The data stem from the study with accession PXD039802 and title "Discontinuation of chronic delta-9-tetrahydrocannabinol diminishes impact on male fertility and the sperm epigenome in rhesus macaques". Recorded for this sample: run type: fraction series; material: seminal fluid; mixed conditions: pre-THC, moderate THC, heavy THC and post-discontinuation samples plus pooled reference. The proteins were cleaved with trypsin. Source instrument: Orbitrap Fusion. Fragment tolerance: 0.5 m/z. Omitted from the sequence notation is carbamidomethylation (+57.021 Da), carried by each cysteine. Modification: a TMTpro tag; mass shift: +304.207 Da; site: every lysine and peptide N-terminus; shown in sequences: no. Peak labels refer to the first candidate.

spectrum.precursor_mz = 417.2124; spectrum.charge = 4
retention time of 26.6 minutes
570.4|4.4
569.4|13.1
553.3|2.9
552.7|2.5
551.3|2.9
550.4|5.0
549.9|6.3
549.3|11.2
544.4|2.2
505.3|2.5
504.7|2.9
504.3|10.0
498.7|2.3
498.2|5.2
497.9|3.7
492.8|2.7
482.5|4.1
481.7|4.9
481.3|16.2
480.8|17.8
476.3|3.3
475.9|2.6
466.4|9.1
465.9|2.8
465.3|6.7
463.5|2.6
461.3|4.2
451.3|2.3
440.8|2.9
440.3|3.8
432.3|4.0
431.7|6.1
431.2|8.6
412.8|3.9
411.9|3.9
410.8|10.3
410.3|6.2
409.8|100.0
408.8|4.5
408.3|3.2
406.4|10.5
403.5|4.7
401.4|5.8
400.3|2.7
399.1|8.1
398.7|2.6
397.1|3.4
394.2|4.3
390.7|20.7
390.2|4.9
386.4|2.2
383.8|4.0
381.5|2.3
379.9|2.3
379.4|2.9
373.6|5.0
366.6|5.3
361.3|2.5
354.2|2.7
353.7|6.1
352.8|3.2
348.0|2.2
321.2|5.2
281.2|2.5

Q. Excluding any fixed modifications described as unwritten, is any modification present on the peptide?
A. The answer is no.

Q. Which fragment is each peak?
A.
m/z 431.2: y7++
m/z 480.8: y8++
m/z 549.3: y9++
m/z 406.4: b1
m/z 569.4: b2
m/z 570.4: b2 13C

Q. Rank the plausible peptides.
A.
1) TYHVDANDRDR: firm, 98%

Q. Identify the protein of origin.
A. Semenogelin II (A0A5F8AN13), residues 62 to 72 (other genes whose proteins hold it: 2).

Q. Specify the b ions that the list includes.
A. b1 and b2.

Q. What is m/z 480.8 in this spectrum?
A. m/z 480.8 is assigned as y8++, that is, the last 8 residues (VDANDRDR), charge 2+.